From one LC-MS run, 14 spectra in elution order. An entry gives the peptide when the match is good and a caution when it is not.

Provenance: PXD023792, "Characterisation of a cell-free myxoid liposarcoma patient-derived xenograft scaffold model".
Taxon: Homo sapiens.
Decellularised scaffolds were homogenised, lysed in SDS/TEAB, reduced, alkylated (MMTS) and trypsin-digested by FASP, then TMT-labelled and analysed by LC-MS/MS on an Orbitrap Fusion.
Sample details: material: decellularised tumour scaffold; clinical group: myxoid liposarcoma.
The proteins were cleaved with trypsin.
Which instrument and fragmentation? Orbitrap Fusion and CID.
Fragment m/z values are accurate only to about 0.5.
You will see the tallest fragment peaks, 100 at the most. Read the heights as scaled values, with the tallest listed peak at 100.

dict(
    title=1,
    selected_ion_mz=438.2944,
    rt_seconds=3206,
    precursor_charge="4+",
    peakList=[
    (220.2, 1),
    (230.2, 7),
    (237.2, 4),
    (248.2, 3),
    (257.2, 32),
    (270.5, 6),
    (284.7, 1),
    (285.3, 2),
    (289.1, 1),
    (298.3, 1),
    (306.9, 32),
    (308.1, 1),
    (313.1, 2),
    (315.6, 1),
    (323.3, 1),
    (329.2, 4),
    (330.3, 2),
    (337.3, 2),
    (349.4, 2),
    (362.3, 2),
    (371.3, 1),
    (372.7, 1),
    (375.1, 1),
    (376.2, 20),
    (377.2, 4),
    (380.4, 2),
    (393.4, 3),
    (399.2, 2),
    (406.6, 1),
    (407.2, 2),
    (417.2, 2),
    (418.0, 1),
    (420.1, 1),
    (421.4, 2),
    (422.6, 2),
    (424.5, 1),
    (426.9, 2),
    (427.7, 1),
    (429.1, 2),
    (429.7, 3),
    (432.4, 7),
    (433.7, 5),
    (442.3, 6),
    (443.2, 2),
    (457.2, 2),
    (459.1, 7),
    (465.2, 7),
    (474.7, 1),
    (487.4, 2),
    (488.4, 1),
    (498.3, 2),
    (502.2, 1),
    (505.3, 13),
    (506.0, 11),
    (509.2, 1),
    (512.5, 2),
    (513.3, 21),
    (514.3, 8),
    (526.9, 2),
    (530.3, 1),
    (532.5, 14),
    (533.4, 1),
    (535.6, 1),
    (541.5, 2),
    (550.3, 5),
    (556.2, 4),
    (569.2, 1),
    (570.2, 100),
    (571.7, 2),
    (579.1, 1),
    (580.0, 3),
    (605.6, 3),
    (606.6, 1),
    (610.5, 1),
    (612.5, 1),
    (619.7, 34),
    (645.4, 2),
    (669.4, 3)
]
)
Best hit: [+229.1629]-VIPLK[+229.1629]EVHK[+229.1629]
Reliability: firm
Also possible: -
Peaks accounted for: 376.2 y1, 513.3 y2, 257.2 y2^2+, 306.9 y3^2+, 329.2 b1, 442.3 b2, 505.3 b5^2+, 570.2 b6^2+, 619.7 b7^2+, 377.2 y1 13C, 443.2 b2 13C, 514.3 y2 13C

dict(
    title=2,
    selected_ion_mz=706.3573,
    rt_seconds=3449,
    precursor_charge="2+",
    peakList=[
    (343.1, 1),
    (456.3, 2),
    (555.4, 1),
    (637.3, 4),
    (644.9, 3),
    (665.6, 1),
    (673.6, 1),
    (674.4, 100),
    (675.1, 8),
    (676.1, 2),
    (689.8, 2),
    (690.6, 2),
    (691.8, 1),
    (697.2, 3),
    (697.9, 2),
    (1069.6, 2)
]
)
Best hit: [+229.1629]-LLVSM[+15.9949]C[+45.9877]QGNR
Reliability: good
Also possible: -
Peaks accounted for: 555.4 b3, 697.2 prec-H2O^2+

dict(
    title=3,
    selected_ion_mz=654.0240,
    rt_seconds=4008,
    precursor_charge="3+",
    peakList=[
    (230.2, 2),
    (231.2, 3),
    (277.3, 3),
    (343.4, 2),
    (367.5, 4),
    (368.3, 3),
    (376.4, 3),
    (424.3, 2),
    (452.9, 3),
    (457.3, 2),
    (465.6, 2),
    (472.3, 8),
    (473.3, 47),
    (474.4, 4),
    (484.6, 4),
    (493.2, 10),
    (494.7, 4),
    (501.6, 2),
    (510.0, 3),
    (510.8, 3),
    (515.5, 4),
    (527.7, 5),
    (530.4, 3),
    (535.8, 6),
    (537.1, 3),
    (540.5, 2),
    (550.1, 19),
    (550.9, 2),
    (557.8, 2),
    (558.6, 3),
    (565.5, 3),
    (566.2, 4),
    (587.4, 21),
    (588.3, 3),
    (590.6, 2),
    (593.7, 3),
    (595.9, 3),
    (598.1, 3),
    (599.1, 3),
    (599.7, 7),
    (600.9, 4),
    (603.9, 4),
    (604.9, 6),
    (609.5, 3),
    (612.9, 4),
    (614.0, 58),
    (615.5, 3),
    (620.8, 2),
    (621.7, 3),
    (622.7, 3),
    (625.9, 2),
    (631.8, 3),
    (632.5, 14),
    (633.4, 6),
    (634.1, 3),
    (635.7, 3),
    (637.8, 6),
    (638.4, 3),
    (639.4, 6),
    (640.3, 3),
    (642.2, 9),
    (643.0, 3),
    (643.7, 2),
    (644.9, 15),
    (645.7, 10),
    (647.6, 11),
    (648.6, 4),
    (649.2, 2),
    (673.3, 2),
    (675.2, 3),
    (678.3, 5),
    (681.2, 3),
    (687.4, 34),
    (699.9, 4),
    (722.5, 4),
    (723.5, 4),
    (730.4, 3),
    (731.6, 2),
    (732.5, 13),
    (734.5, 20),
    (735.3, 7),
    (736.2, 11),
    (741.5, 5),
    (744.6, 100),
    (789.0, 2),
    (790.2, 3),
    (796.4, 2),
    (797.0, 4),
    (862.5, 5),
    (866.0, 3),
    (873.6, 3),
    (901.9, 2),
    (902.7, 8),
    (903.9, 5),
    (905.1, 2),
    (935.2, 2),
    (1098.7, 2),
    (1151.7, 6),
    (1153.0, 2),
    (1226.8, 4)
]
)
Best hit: [+229.1629]-HTGPITC[+45.9877]LQFNPK[+229.1629]
Reliability: firm
Also possible: -
Peaks accounted for: 376.4 y1, 473.3 y2, 587.4 y3, 734.5 y4, 862.5 y5, 493.2 b7^2+, 1098.7 b8, 550.1 b8^2+, 614.0 b9^2+, 687.4 b10^2+, 744.6 b11^2+, 474.4 y2 13C, 588.3 y3 13C

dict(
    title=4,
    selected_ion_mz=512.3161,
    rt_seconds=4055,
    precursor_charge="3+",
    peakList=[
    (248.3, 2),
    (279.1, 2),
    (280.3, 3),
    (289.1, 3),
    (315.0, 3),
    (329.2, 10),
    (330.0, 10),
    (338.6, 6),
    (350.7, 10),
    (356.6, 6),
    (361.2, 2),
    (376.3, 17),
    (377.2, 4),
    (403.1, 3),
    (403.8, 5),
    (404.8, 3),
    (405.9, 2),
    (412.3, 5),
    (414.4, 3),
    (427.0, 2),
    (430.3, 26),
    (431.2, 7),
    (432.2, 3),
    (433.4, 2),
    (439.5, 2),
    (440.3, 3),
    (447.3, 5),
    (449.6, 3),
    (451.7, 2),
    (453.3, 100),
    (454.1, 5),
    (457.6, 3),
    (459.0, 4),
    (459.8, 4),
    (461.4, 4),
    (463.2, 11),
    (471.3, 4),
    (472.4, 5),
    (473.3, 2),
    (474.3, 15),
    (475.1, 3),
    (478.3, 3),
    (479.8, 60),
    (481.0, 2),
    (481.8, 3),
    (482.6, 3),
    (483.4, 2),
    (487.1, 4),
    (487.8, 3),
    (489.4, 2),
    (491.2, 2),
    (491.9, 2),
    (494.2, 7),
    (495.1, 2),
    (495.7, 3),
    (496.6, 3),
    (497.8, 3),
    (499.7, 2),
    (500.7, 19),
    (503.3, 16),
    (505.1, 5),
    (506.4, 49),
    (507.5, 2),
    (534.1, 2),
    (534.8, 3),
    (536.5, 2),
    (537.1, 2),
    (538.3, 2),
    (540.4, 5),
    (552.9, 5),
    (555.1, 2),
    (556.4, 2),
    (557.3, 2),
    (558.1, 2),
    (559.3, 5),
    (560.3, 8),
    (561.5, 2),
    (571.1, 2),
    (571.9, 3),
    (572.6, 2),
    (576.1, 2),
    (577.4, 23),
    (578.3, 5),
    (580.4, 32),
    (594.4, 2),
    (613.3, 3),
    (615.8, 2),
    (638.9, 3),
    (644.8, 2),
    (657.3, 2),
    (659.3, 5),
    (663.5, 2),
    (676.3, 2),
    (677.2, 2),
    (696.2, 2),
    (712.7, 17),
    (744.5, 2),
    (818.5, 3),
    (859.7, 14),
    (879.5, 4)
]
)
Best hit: [+229.1629]-NVGLVFVNSK[+229.1629]
Reliability: firm
Also possible: -
Peaks accounted for: 376.3 y1, 463.2 y2, 577.4 y3, 712.7 b5, 859.7 b6, 430.3 b6^2+, 479.8 b7^2+, 580.4 b9^2+, 560.3 y3-NH3, 506.4 prec-H2O^3+, 377.2 y1 13C, 578.3 y3 13C

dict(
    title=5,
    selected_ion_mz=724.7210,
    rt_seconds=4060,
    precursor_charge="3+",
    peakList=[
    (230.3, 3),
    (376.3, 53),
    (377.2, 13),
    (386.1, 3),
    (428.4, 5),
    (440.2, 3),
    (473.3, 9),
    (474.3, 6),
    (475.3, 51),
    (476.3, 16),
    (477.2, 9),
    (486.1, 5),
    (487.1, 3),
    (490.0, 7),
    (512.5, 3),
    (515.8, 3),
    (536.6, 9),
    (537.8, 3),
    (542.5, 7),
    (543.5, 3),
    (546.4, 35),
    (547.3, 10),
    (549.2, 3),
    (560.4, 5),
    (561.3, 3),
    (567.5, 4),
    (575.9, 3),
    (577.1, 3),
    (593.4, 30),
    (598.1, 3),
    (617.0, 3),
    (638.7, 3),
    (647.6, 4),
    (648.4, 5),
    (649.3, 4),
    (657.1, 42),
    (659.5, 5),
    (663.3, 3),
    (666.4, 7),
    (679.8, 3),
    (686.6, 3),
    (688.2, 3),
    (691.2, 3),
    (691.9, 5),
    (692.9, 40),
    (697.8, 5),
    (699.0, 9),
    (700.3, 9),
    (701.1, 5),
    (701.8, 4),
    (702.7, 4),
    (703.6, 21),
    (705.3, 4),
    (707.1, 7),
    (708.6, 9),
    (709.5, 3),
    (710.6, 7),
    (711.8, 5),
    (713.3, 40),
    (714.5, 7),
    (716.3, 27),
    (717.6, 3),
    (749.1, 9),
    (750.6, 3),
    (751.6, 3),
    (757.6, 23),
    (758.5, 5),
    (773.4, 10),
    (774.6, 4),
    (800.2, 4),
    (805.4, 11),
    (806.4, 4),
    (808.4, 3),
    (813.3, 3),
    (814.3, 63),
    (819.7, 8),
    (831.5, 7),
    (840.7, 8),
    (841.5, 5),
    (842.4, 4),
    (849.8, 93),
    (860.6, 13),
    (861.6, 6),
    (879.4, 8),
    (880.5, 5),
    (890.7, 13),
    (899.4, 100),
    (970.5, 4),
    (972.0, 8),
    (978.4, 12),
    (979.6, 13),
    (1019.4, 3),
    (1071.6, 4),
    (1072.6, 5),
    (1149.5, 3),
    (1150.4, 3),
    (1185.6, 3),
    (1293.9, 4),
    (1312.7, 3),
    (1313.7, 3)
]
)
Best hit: [+229.1629]-VVC[+45.9877]SSGAVGNYSGGLAVK[+229.1629]
Reliability: firm
Also possible: -
Peaks accounted for: 376.3 y1, 475.3 y2, 546.4 y3, 659.5 y4, 716.3 y5, 773.4 y6, 860.6 y7, 428.4 b2, 808.4 b6, 879.4 b7, 978.4 b8, 1149.5 b10, 1312.7 b11, 657.1 b11^2+, 700.3 b12^2+, 757.6 b14^2+, 814.3 b15^2+, 849.8 b16^2+, 899.4 b17^2+, 377.2 y1 13C, 476.3 y2 13C, 547.3 y3 13C, 774.6 y6 13C, 861.6 y7 13C, 880.5 b7 13C

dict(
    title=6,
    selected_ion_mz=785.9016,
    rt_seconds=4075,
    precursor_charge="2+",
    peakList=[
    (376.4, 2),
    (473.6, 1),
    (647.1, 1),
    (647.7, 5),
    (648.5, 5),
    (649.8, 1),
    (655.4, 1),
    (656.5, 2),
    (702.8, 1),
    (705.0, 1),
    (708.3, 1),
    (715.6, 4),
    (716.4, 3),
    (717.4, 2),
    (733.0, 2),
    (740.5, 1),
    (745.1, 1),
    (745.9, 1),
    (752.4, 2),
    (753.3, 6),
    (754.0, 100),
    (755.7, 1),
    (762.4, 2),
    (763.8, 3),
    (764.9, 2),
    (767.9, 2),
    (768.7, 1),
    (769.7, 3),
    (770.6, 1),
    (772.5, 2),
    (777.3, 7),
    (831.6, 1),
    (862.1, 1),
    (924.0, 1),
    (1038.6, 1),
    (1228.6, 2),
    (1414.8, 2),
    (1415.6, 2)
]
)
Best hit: [+229.1629]-LAQM[+15.9949]SIC[+45.9877]SSLAR
Reliability: tentative
Also possible: -
Peaks accounted for: no ion series assigned

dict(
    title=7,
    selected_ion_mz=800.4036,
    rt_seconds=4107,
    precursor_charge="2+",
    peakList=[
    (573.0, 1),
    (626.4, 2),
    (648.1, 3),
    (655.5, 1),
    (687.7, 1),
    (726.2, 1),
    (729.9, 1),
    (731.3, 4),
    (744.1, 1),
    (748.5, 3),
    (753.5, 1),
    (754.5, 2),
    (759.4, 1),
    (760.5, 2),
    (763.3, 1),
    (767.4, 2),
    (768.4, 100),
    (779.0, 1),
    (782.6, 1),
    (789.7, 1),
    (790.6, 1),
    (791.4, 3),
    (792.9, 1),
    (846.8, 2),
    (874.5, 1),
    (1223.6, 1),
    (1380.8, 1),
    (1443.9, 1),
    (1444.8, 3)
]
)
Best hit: [+229.1629]-M[+15.9949]C[+45.9877]SLTFYSK[+229.1629]
Reliability: good
Also possible: -
Peaks accounted for: 791.4 prec-H2O^2+

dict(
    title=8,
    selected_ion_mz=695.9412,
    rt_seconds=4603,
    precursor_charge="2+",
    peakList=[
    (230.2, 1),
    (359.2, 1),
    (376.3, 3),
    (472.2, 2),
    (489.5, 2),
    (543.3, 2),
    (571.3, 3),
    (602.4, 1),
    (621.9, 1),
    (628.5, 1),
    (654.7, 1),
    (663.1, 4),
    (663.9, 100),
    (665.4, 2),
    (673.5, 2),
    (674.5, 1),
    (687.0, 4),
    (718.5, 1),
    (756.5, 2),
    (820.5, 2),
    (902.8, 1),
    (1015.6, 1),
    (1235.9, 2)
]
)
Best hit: [+229.1629]-ELVM[+15.9949]ALLK[+229.1629]
Reliability: good
Also possible: -
Peaks accounted for: 376.3 y1, 489.5 y2, 602.4 y3, 820.5 y5, 571.3 b3, 718.5 b4, 687.0 prec-H2O^2+

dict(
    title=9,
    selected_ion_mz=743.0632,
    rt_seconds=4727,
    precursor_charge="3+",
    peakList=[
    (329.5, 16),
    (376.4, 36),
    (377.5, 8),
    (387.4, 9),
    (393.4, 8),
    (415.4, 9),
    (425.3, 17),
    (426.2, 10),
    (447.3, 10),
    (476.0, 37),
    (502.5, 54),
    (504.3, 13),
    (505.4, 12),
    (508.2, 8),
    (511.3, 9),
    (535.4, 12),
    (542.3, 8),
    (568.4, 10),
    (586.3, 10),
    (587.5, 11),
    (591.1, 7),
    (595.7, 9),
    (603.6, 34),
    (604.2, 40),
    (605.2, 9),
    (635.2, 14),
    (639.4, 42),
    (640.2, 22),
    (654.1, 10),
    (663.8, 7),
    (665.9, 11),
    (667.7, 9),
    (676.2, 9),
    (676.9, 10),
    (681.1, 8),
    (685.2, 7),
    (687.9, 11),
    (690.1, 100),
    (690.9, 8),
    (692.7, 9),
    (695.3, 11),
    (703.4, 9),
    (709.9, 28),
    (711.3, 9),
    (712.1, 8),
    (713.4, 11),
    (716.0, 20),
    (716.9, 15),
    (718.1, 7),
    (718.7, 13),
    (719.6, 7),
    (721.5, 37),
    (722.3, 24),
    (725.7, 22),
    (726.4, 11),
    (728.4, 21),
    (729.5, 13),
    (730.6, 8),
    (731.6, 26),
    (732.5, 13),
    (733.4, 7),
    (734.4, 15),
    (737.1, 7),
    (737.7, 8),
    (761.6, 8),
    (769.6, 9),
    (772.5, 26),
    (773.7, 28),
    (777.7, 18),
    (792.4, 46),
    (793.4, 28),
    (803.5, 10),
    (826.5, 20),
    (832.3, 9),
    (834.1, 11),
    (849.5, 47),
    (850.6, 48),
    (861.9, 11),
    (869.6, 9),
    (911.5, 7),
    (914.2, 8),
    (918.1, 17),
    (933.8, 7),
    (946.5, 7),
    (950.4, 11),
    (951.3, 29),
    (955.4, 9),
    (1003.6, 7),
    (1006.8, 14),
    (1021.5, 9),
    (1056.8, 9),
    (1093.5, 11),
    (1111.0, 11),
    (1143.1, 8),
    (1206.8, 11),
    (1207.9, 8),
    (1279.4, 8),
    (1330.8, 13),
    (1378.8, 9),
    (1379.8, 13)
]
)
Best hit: [+229.1629]-C[+45.9877]NSVLPGFIATPM[+15.9949]TQK[+229.1629]
Reliability: firm
Also possible: -
Peaks accounted for: 376.4 y1, 504.3 y2, 849.5 y5, 950.4 y6, 476.0 y6^2+, 1021.5 y7, 718.7 y11^2+, 792.4 b5, 946.5 b7, 1093.5 b8, 1206.8 b9, 604.2 b9^2+, 639.4 b10^2+, 1378.8 b11, 690.1 b11^2+, 734.4 y4-H2O, 1003.6 y7-H2O, 737.1 prec-H2O^3+, 377.5 y1 13C, 793.4 b5 13C, 1207.9 b9 13C

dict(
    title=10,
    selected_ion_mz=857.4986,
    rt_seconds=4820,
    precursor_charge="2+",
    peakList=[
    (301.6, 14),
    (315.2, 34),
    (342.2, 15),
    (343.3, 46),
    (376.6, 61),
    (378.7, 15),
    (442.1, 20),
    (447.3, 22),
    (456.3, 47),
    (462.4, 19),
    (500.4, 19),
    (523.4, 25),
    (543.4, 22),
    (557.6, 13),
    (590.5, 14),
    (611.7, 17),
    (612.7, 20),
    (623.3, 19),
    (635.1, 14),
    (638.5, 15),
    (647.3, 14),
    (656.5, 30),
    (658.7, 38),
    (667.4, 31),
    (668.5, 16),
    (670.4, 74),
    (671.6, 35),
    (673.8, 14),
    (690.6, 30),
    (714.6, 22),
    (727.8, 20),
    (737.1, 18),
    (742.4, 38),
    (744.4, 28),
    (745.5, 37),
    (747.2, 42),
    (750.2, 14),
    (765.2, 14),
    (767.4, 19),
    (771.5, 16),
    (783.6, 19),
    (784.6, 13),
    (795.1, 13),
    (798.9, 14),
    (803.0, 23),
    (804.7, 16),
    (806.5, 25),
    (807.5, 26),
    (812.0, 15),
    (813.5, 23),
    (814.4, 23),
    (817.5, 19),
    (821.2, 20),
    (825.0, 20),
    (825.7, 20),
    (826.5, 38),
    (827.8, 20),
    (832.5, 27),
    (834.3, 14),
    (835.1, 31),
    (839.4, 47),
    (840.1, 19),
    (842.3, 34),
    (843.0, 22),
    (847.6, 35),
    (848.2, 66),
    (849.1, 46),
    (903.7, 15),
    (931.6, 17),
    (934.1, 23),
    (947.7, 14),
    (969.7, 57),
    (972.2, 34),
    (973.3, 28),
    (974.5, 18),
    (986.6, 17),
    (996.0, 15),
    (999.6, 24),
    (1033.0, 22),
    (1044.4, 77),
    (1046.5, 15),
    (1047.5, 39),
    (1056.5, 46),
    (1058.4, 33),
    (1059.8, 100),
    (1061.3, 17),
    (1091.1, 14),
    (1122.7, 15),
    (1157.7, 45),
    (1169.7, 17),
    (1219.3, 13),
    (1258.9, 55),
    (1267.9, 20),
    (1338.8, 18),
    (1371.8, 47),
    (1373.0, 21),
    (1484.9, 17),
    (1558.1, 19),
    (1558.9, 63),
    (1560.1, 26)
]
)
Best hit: [+229.1629]-ILTTSPSDFFK[+229.1629]
Reliability: firm
Also possible: -
Peaks accounted for: 376.6 y1, 523.4 y2, 670.4 y3, 969.7 y6, 1056.5 y7, 1157.7 y8, 1258.9 y9, 1371.8 y10, 343.3 b1, 456.3 b2, 557.6 b3, 658.7 b4, 745.5 b5, 1338.8 b10, 767.4 y4-H2O, 315.2 a1, 848.2 prec-H2O^2+

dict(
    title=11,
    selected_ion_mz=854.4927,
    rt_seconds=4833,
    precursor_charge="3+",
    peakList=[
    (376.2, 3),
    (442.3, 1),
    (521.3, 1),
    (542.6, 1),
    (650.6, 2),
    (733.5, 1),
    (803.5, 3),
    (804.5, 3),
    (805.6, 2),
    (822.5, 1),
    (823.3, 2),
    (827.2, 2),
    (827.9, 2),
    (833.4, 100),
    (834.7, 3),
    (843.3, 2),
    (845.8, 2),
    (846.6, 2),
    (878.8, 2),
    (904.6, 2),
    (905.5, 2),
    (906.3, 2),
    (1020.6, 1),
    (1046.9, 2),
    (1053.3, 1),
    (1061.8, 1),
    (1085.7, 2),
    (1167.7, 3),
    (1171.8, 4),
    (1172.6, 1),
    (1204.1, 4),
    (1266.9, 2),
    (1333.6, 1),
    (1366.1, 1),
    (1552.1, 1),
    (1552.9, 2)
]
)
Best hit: [+229.1629]-YGAATANYM[+15.9949]EVVSLLK[+229.1629]K[+229.1629]
Reliability: good
Also possible: -
Peaks accounted for: 376.2 y1, 833.4 y10-H2O^2+

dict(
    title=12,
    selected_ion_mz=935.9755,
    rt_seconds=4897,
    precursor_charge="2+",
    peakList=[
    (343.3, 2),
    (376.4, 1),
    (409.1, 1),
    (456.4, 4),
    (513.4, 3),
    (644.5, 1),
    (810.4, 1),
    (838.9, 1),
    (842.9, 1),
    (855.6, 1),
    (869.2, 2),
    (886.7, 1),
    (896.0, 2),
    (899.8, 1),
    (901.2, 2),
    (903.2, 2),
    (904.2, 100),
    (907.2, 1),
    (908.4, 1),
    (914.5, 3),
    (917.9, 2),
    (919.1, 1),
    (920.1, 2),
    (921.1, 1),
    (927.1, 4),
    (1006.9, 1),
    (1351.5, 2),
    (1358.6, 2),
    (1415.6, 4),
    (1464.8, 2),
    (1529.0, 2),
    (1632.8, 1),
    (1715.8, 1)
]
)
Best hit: [+229.1629]-LLGPTVM[+15.9949]LGGC[+45.9877]EFSR
Reliability: good
Also possible: -
Peaks accounted for: 914.5 y8, 1415.6 y13, 343.3 b1, 456.4 b2, 513.4 b3, 927.1 prec-H2O^2+

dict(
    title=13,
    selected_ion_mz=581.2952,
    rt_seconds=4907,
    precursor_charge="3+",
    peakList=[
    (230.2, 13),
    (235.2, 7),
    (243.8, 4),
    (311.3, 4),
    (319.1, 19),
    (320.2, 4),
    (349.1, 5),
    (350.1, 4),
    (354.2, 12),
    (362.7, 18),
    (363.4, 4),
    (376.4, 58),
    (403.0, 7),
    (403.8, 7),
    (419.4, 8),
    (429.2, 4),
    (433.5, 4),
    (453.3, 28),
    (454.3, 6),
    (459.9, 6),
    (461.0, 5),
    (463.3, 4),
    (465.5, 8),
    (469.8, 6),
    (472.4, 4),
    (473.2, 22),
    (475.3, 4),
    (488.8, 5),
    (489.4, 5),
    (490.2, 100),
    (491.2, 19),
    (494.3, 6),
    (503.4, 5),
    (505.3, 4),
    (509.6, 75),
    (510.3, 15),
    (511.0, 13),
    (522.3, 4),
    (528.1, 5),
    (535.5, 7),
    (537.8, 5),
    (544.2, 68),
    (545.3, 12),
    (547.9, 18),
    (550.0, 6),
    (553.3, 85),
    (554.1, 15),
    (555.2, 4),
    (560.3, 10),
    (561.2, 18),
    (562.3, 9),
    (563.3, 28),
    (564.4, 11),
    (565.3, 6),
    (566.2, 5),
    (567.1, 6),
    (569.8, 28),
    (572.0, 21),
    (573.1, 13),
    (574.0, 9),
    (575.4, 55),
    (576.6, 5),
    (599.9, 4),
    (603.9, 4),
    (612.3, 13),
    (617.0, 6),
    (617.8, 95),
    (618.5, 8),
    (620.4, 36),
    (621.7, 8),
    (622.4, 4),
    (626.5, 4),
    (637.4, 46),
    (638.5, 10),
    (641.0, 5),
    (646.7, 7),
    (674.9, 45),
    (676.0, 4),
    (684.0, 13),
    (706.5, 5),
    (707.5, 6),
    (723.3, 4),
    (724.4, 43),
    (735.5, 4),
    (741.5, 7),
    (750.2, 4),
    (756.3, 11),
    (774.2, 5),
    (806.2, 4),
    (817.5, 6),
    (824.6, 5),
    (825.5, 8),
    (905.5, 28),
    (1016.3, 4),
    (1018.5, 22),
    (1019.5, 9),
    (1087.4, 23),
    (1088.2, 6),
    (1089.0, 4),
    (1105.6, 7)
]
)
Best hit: [+229.1629]-DFTYC[+45.9877]ISFNK[+229.1629]
Reliability: firm
Also possible: -
Peaks accounted for: 376.4 y1, 490.2 y2, 637.4 y3, 724.4 y4, 419.4 y5^2+, 756.3 b4, 905.5 b5, 453.3 b5^2+, 1018.5 b6, 509.6 b6^2+, 1105.6 b7, 553.3 b7^2+, 684.0 b9^2+, 707.5 y4-NH3, 544.2 b7-H2O^2+, 617.8 b8-H2O^2+, 674.9 b9-H2O^2+, 491.2 y2 13C, 638.5 y3 13C, 1019.5 b6 13C

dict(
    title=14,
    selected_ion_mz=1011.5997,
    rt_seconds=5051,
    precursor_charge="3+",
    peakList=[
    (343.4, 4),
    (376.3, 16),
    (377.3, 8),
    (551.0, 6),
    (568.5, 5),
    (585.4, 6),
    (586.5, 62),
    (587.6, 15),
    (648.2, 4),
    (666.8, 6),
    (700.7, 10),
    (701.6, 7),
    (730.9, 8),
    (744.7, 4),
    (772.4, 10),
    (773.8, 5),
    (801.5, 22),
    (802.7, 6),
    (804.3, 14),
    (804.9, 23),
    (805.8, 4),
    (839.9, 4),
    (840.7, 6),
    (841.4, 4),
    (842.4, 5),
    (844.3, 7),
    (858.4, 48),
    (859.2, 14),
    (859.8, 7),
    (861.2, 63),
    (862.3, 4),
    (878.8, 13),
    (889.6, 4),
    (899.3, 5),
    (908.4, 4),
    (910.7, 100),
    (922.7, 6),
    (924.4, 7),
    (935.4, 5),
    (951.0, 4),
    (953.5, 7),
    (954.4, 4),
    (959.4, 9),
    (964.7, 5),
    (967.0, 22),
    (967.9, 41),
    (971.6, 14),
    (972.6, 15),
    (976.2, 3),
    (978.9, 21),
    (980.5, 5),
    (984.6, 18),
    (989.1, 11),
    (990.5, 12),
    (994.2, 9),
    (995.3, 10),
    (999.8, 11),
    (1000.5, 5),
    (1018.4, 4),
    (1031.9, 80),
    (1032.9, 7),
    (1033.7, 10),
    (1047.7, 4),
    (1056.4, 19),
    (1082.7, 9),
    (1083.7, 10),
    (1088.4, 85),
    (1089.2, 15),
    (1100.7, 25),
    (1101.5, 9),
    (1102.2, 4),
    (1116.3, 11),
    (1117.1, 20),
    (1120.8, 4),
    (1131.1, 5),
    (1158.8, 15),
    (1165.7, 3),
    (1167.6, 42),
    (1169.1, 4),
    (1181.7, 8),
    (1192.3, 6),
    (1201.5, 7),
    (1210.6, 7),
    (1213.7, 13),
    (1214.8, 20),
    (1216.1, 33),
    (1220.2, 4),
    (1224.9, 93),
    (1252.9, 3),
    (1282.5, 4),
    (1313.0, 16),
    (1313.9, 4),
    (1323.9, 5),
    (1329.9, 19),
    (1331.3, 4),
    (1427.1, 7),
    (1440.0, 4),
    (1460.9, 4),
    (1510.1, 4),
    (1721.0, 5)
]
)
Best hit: [+229.1629]-K[+229.1629]VTFNGLNQM[+15.9949]IVIELGTNPLK[+229.1629]
Reliability: firm
Also possible: -
Peaks accounted for: 376.3 y1, 586.5 y3, 700.7 y4, 801.5 y5, 858.4 y6, 971.6 y7, 1100.7 y8, 551.0 y8^2+, 1213.7 y9, 1313.0 y10, 964.7 y15^2+, 1460.9 b9, 804.9 b10^2+, 1721.0 b11, 861.2 b11^2+, 910.7 b12^2+, 967.0 b13^2+, 1031.9 b14^2+, 1088.4 b15^2+, 1167.6 b17^2+, 568.5 y3-H2O, 840.7 y6-H2O, 1082.7 y8-H2O, 1083.7 y8-NH3, 1214.8 y20-H2O^2+, 802.7 y5 13C, 1101.5 y8 13C, 1313.9 y10 13C